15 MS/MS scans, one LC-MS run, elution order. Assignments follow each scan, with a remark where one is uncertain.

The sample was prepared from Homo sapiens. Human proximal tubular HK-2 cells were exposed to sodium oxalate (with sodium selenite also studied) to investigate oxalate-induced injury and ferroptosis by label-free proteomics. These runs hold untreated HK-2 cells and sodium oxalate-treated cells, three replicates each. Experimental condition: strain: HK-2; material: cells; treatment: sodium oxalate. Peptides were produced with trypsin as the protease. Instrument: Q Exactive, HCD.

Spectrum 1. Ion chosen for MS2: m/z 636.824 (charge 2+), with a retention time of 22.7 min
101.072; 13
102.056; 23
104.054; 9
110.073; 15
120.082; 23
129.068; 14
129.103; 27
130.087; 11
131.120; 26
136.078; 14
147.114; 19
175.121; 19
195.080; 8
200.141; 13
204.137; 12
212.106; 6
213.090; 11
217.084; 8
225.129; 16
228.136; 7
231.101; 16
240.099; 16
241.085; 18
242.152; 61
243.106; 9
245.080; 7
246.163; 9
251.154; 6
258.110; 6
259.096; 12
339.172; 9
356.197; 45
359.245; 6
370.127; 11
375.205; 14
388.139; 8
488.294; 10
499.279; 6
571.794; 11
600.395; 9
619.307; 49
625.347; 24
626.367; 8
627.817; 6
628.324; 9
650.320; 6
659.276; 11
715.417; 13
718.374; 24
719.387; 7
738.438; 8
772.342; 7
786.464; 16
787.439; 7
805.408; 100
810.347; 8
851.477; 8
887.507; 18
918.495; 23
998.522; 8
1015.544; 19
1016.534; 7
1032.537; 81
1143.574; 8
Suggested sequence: EEEFIHINNK
Match confidence: 95%
Alternatives: none close
Bonds covered: 7 of 9; Protein: Lysine--tRNA ligase (KARS1, Q15046)
Matched peaks:
  129.10 y1-H2O
  625.35 y5
  120.08 imm. F
  102.06 a1
  147.11 y1
  241.09 b2-H2O
  231.10 a2
  110.07 imm. H
  375.21 y3
  259.10 b2
  130.09 y1-NH3
  370.13 b3-H2O
  488.29 y4
  628.32 precursor-H2O++ isotope
  738.44 y6
  388.14 b3
  627.82 precursor-H2O++

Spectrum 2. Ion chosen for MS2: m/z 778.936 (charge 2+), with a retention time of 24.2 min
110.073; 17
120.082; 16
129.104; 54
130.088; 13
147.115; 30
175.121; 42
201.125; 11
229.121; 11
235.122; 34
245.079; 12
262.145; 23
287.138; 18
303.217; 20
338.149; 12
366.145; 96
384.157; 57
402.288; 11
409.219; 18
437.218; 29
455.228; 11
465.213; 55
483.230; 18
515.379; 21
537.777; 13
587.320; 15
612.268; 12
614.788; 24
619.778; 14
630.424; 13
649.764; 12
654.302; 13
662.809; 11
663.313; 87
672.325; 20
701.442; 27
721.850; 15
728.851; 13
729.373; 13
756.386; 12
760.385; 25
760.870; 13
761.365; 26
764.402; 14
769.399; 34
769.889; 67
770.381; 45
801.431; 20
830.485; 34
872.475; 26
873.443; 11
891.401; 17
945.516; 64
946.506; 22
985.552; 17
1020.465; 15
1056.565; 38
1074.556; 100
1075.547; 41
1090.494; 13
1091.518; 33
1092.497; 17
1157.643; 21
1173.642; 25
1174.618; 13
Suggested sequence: SAQLTALAAQQQAAGK
Match confidence: 75%
Alternatives: none close
Matched peaks:
  129.10 y1-H2O
  147.12 y1
  872.48 y9
  1157.64 y12
  801.43 y8
  287.14 b3
  985.55 y10
  130.09 y1-NH3

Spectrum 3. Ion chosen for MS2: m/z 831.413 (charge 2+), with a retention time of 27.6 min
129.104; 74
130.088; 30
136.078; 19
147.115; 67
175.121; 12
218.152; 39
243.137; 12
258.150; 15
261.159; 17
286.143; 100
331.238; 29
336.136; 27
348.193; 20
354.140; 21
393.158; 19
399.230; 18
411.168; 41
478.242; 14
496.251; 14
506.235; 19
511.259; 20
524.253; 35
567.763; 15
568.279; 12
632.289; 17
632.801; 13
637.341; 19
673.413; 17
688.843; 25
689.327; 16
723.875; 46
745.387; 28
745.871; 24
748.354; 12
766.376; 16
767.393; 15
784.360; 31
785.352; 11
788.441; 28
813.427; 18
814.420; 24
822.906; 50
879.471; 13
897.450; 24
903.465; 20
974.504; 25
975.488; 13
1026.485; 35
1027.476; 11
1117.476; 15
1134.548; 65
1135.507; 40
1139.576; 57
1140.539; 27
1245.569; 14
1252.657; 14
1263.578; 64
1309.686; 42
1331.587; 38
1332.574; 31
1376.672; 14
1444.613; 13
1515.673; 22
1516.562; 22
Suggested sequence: GDLLEC(+57.02)ADDRADLAK
Match confidence: 90%
Alternatives: none close
Bonds covered: 11 of 14
Matched peaks:
  286.14 b3
  129.10 y1-H2O
  147.12 y1
  1134.55 y10
  1263.58 y11
  218.15 y2
  1331.59 b12
  130.09 y1-NH3
  331.24 y3
  788.44 y7
  745.39 y13++
  974.50 y9
  688.84 y12++
  1515.67 b14
  903.47 y8
  399.23 b4
  632.29 y11++
  673.41 y6
  567.76 y10++
  258.15 a3
  1376.67 y12
  1245.57 y11-H2O

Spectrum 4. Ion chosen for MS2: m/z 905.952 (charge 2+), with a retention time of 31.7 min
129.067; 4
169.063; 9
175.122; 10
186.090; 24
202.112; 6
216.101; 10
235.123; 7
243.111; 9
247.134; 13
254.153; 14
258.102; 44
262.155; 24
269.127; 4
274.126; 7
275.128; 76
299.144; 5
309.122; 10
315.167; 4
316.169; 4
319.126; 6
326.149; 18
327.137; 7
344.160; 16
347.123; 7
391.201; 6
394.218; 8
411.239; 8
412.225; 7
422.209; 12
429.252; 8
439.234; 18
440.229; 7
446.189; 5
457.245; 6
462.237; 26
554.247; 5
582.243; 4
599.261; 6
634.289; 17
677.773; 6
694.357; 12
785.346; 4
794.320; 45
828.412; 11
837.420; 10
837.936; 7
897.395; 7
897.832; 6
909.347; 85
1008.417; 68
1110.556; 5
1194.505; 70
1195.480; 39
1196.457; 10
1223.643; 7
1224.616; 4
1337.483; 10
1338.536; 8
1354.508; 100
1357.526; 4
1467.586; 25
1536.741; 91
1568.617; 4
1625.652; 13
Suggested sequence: HHPTDITSLDQYVER
Match confidence: 80%
Alternatives: none close
Matched peaks:
  275.13 b2
  247.13 a2
  694.36 y5
  828.41 y14-H2O++
  175.12 y1
  837.42 y14++
  1223.64 y10
  391.20 internal-QYV
  1110.56 y9

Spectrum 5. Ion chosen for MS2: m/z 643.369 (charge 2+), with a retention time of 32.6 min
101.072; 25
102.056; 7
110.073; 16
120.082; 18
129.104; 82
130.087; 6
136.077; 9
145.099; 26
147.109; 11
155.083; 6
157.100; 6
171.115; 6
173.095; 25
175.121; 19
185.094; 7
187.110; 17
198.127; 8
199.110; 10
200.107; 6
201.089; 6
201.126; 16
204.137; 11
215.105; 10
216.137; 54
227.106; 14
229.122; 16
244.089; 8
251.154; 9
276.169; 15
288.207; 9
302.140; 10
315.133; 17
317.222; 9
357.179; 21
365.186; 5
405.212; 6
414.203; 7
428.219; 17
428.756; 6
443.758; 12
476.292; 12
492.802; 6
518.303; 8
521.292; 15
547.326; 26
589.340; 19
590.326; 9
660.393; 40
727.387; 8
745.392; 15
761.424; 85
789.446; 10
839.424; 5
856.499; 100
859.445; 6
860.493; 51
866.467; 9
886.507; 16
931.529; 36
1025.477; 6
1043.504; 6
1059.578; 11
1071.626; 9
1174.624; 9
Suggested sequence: DVSKPDLTAALR
Match confidence: 65%
Alternatives: none close
Matched peaks:
  856.50 y8
  175.12 y1
  187.11 a2
  302.14 b3
  215.11 b2
  288.21 y2
  1071.63 y10
  492.80 y9++
  428.76 y8++
  839.42 b8-NH3

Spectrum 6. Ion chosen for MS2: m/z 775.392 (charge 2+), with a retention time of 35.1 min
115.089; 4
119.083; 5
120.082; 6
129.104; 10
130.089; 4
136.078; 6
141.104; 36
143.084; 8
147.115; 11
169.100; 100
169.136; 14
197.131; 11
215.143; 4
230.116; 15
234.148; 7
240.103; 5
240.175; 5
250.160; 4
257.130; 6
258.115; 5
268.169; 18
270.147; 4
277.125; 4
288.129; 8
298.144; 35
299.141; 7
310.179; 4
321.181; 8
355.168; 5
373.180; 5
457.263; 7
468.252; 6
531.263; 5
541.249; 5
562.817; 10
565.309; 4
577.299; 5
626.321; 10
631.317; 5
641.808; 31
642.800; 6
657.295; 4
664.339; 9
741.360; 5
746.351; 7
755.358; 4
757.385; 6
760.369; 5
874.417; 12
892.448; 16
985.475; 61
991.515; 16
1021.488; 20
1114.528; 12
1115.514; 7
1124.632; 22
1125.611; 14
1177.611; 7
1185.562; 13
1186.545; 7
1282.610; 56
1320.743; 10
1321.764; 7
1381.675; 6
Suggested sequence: APVPAEPFDNTTYK
Match confidence: 99%
Alternatives: none close
Bonds covered: 9 of 13; Protein: NADH dehydrogenase [ubiquinone] flavoprotein 3, mitochondrial (NDUFV3, P56181)
Matched peaks:
  169.10 b2
  985.48 y8
  1282.61 y11
  141.10 a2
  298.14 internal-PAE
  641.81 y11++
  1021.49 b10-NH3
  268.17 b3
  169.14 internal-PV-CO
  1185.56 y10
  1114.53 y9
  197.13 internal-PV
  147.12 y1
  129.10 y1-H2O
  626.32 y5
  1381.68 y12
  120.08 imm. F
  136.08 imm. Y
  240.18 a3
  741.36 y6
  310.18 y2
  250.16 b3-H2O
  657.30 internal-PAEPFD
  565.31 b6
  130.09 y1-NH3

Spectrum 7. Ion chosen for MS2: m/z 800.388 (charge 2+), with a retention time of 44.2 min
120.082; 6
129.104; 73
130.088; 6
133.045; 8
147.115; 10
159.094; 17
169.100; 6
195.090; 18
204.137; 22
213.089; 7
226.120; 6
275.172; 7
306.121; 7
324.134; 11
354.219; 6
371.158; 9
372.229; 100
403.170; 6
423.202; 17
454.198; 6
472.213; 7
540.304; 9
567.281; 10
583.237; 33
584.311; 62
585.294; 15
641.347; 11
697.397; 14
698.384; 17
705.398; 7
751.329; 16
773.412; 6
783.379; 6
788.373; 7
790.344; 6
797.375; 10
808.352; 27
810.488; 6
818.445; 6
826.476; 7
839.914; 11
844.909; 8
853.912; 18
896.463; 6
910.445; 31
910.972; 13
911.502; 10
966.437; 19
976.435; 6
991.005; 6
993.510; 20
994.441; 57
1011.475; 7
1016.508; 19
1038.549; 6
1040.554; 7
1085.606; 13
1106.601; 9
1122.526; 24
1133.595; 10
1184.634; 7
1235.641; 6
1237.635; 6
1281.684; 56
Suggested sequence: FGC(+57.02)ELGAQTQFDVK
Match confidence: 65%
Alternatives: none close
Matched peaks:
  129.10 y1-H2O
  993.51 y9
  147.12 y1
  1106.60 y10
  120.08 imm. F
  130.09 y1-NH3
  1235.64 y11

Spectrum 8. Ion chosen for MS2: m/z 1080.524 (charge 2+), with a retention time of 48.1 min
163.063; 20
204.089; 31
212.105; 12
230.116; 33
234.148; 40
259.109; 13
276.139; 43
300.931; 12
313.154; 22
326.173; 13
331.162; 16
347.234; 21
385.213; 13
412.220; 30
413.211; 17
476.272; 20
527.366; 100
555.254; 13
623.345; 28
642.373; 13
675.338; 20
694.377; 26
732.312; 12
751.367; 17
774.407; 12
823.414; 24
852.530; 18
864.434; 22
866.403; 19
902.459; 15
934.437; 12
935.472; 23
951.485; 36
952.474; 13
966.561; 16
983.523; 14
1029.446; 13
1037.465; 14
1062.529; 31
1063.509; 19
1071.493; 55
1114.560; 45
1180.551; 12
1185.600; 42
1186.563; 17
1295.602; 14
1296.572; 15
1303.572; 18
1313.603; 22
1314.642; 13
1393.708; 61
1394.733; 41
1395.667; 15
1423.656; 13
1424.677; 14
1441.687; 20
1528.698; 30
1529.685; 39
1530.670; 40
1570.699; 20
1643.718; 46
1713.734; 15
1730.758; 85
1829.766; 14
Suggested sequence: QTTVSN(+0.98)SQQAYQEAFEISK
Match confidence: 85%
Alternatives: QTTVSNSQQ(+0.98)AYQEAFEISK, 10%
Too few site-determining ions to place the modification firmly.
Bonds covered: 14 of 18; Protein: 14-3-3 protein beta/alpha (YWHAB, P31946)
Matched peaks, assuming the first:
  1730.76 y15
  1071.49 precursor-H2O++
  1114.56 y9
  1185.60 y10
  234.15 y2
  951.49 y8
  230.12 b2
  412.22 b4-H2O
  1528.70 y13
  623.35 y5
  694.38 y6
  823.41 y7
  313.15 b3-H2O
  347.23 y3
  1441.69 y12
  476.27 y4
  413.21 b4-NH3
  331.16 b3
  1713.73 y15-NH3
  1424.68 y12-NH3
  1295.60 y11-H2O
  1029.45 b10-NH3
  212.11 b2-H2O
  934.44 y8-NH3

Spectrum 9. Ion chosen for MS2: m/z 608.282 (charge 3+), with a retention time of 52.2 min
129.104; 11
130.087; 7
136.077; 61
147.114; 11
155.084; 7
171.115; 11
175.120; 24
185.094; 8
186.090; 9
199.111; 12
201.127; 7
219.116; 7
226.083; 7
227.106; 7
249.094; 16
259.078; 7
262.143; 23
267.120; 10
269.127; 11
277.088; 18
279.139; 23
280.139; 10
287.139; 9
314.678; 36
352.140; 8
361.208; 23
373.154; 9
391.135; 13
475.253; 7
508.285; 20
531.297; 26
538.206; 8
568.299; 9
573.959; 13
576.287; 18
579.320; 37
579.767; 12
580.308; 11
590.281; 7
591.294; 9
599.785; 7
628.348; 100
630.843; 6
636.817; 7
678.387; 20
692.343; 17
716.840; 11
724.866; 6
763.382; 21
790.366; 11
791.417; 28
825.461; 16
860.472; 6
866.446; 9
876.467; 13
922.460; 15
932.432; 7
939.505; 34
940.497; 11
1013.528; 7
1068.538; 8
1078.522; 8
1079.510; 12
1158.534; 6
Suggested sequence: ENFC(+57.02)VC(+57.02)HLATGDMLR
Match confidence: 90%
Alternatives: none close
Bonds covered: 9 of 14; Protein: Adenylate kinase 2, mitochondrial (AK2, P54819)
Matched peaks:
  175.12 y1
  763.38 y7
  692.34 y6
  876.47 y8
  716.84 y12++
  790.37 y13++
  373.15 b3-H2O
  591.29 y5
  1013.53 y9
  226.08 b2-H2O
  636.82 y11++

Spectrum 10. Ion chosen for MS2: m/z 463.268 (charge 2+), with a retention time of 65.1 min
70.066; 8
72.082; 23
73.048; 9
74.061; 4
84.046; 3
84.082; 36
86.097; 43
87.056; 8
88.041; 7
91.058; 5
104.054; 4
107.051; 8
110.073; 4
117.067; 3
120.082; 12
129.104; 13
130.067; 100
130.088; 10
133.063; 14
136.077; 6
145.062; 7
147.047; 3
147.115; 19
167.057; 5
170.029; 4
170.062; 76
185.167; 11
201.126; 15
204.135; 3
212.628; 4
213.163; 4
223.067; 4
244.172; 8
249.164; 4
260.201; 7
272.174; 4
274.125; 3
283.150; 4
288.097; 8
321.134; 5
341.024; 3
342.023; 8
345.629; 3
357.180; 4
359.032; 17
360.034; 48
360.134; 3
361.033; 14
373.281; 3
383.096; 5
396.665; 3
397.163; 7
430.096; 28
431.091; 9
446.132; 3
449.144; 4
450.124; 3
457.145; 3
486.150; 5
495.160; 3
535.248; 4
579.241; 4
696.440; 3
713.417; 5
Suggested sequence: no reliable match

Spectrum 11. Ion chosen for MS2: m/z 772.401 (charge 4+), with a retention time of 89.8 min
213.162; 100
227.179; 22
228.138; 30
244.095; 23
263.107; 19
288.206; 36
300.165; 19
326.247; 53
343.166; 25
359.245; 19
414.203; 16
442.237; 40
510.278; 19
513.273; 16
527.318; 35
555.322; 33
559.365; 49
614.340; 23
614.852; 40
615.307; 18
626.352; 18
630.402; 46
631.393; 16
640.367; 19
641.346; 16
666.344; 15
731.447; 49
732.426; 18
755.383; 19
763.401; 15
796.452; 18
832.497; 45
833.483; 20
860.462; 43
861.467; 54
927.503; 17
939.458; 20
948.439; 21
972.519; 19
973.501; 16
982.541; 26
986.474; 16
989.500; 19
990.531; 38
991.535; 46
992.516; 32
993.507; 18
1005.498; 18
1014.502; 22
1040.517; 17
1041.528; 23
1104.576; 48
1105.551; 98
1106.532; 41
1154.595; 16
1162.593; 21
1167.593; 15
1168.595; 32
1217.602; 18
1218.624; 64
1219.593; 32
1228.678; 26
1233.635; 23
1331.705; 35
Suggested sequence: NIGAK(+43.01)LVQDVANNTNEEAGDGTTTATVLAR
Match confidence: 35%
Alternatives: none close
Matched peaks:
  731.45 y7
  559.37 y5
  630.40 y6
  832.50 y8
  228.14 b2
  982.54 b9
  1233.64 y13
  1162.59 y12
  640.37 b6
  510.28 b5-NH3
  359.25 y3

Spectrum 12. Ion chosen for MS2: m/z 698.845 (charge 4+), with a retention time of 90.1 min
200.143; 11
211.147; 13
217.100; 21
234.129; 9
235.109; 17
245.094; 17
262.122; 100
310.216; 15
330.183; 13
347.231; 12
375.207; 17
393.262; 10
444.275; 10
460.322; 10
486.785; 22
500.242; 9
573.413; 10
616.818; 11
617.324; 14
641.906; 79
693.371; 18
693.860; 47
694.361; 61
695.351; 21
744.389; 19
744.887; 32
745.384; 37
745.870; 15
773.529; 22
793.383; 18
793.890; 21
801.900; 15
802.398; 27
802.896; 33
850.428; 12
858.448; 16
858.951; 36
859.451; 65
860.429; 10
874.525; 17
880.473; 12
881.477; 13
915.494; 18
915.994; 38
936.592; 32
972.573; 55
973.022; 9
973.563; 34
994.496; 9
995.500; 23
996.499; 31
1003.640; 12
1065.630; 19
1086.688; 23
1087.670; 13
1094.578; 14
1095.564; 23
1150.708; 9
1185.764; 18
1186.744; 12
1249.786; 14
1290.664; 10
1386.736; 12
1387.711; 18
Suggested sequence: not identified

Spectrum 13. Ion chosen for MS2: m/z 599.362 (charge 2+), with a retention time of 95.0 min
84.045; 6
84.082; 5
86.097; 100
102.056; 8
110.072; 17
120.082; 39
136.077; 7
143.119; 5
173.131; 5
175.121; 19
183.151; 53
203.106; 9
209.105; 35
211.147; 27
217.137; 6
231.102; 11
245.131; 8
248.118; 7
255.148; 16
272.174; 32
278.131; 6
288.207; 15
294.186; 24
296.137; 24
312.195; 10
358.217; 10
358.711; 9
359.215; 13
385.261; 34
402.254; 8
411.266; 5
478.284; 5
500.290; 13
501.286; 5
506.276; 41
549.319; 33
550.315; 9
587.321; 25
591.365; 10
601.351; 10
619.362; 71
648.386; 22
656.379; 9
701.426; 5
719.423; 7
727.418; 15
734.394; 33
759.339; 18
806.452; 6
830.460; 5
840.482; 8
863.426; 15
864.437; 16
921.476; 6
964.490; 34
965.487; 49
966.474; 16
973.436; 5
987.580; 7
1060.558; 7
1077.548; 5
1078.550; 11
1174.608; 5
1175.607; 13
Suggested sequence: LPFIAGPVDIR
Match confidence: 75%
Alternatives: none close
Matched peaks:
  86.10 imm. L/I
  183.15 a2
  120.08 imm. F
  211.15 b2
  175.12 y1
  288.21 y2
  727.42 y7
  358.22 b3
  656.38 y6
  987.58 y9

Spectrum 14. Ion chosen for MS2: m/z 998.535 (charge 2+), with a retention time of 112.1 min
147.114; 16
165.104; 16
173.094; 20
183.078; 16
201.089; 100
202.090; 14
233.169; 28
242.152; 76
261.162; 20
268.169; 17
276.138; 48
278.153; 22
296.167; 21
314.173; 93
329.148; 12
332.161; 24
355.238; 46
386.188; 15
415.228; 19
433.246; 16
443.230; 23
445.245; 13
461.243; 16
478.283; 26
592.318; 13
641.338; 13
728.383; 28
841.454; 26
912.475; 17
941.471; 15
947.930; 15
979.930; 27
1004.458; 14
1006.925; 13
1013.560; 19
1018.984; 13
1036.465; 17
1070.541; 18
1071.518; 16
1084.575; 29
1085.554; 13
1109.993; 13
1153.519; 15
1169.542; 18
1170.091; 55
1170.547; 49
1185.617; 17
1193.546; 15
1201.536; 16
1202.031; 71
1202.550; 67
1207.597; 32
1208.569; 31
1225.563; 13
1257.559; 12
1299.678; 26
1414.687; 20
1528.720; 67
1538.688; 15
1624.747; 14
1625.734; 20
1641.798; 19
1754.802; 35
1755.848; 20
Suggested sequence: LQLINDNTATALSYGVFR
Match confidence: 90%
Alternatives: none close
Bonds covered: 13 of 17; Protein: Hypoxia up-regulated protein 1 (HYOU1, Q9Y4L1)
Matched peaks:
  242.15 b2
  1528.72 y14
  355.24 b3
  1084.58 b10
  728.38 y6
  841.45 y7
  478.28 y4
  1299.68 y12
  1414.69 y13
  1641.80 y15
  1013.56 y9
  1185.62 y11
  912.48 b8
  461.24 y4-NH3
  641.34 y5

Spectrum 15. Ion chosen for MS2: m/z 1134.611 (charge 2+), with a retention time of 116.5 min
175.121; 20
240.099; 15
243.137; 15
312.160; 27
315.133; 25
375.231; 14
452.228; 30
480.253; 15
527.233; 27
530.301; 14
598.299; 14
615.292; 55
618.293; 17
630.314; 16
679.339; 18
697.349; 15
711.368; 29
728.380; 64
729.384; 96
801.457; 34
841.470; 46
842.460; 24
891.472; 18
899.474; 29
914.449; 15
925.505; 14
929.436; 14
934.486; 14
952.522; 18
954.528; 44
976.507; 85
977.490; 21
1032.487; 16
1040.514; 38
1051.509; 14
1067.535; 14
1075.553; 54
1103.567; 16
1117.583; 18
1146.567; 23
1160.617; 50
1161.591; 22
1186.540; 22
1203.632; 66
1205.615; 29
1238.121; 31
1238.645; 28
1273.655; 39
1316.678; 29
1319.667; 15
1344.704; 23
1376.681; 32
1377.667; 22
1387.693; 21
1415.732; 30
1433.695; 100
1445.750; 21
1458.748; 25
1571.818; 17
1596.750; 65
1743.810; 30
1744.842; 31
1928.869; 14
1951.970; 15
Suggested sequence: YVASYLLAALGGNSSPSAKDIK(+43.01)
Match confidence: 40%
Alternatives: none close
Matched peaks:
  801.46 y7
  1316.68 y13
  1458.75 y15
  1146.57 y11
  1186.54 y12-NH3
  1387.69 y14
  679.34 b6-H2O
  952.52 b9
  1571.82 y16
  697.35 b6
  934.49 b9-H2O